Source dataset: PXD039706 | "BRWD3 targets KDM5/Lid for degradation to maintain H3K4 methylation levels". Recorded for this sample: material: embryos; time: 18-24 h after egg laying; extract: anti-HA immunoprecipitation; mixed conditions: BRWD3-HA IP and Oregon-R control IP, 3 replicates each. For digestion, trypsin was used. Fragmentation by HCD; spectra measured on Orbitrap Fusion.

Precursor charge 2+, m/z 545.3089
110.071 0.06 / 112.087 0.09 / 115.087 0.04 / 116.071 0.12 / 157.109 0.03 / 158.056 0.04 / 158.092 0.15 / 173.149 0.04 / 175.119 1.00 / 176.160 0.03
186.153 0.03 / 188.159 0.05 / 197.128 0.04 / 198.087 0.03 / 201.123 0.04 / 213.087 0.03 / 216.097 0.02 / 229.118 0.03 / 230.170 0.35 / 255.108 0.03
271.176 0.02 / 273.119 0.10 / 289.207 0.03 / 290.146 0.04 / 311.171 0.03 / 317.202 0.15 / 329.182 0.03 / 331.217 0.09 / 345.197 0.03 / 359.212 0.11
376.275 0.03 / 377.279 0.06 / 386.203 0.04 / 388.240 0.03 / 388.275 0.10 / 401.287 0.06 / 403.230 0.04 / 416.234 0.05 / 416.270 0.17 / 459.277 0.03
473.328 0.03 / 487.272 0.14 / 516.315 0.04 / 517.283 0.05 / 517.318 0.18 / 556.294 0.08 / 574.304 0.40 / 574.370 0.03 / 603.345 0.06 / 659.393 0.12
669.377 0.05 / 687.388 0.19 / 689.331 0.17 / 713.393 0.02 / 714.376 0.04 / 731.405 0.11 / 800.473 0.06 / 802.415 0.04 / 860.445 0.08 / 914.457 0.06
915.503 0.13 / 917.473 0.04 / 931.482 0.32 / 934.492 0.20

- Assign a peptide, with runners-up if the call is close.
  {"[+229.1629]-EQSILDR": "99%"}

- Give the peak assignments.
  y1 (175.12) | b3 (574.30) | cleaved tag (230.17) | b4 (687.39) | y1-17 (158.09) | b2 (487.27) | b6 (915.50) | a4 (659.39) | y6 (731.41) | b1 (359.21) | y2-17 (273.12) | Imm-R-17 (112.09) | a1 (331.22) | b3-18 (556.29) | y5 (603.35) | b5 (800.47) | b4-18 (669.38) | y2 (290.15) | y3 (403.23) | y4 (516.32) | y3-17 (386.20) | int. SI (201.12) | y6-17 (714.38) | y1-18 (157.11) | int. QSI (329.18) | a2 (459.28) | int. LD (229.12) | int. QSI-18 (311.17) | int. QS-18 (198.09) | y6-18 (713.39) | int. QS (216.10)

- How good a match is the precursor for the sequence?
  m/z (calc) = 545.3087; error = +0.3 ppm.

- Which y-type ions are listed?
  y1, y2, y3, y4, y5 and y6.

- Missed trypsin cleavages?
  None present.

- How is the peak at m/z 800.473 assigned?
  The annotation at m/z 800.473 is b5, which stands for the first 5 residues (EQSIL), charge 1+.